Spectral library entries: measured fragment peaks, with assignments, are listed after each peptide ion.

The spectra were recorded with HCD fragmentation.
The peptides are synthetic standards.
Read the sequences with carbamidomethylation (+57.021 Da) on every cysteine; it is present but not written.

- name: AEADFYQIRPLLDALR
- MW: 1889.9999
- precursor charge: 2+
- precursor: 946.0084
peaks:
112.087 <8> <immonium R-NH3>
115.087 <7>
116.071 <6>
120.081 <28> <immonium F>
129.103 <8>
130.097 <4>
136.076 <16> <immonium Y>
155.082 <5>
156.113 <4>
157.133 <6> <internal-AL-CO>
158.092 <16> <y1-NH3>
159.092 <4>
173.092 <31> <a2>
175.119 <94> <y1>
183.149 <39> <internal-PL-CO>
185.092 <5>
185.129 <6> <internal-AL>
187.072 <5> <internal-AD>
197.129 <4>
201.087 <56> <b2>
211.144 <38> <internal-PL>
235.108 <6> <internal-DF-CO>
242.150 <5> <internal-QI>
253.166 <4>
263.103 <4> <internal-DF>
271.175 <8> <y2-NH3>
272.125 <14> <b3>
283.145 <14> <internal-FY-CO>
288.204 <6> <y2>
292.130 <15> <internal-YQ>
298.103 <7> <internal-EAD-H2O>
300.155 <4> <internal-LDA>
303.134 <5>
311.139 <6> <internal-FY>
316.114 <5> <internal-EAD>
324.229 <5> <internal-PLL>
334.139 <11> <internal-ADF>
342.212 <5> <y3-NH3>
358.211 <4>
359.240 <100> <y3>
369.140 <4> <b4-H2O>
387.151 <23> <b4>
439.198 <7> <internal-FYQ>
439.260 <11>
457.242 <4> <y4-NH3>
474.263 <7> <y4>
489.198 <5>
497.203 <5> <internal-ADFY>
505.194 <4>
506.225 <9> <a5>
508.267 <8>
510.288 <4>
534.218 <10> <b5>
578.331 <4>
587.350 <5> <y5>
595.354 <5>
679.403 <4> <y11(2+)>
697.281 <5> <b6>
708.396 <5>
752.934 <39> <y12(2+)>
779.478 <5> <y7-H2O>
780.462 <7> <y7-NH3>
797.491 <45> <y7>
836.502 <4>
845.966 <10> <y14(2+)>
890.506 <4>
893.559 <4>
906.470 <4>
936.563 <14> <y8-NH3>
999.561 <5>
1007.557 <5>
1018.547 <4>
1019.554 <7>
1049.651 <13> <y9-NH3>
1094.521 <5> <b9>
1134.701 <5>
1146.635 <18>
1160.678 <8>
1177.708 <13> <y10-NH3>
1178.695 <6>
1189.652 <5>
1217.667 <4>
1276.692 <7>
1277.678 <4>
1332.702 <6>
1333.676 <4>
1340.765 <11> <y11-NH3>
1363.733 <7>
1364.718 <4>
1419.734 <6>
1420.732 <12>
1444.797 <4>
1460.780 <6>
1488.827 <5>
1532.779 <27> <b13>
1567.811 <12>
1603.817 <4> <b14>
1680.890 <6>
1688.940 <7>
1689.913 <5>
END
Probability correct: 99%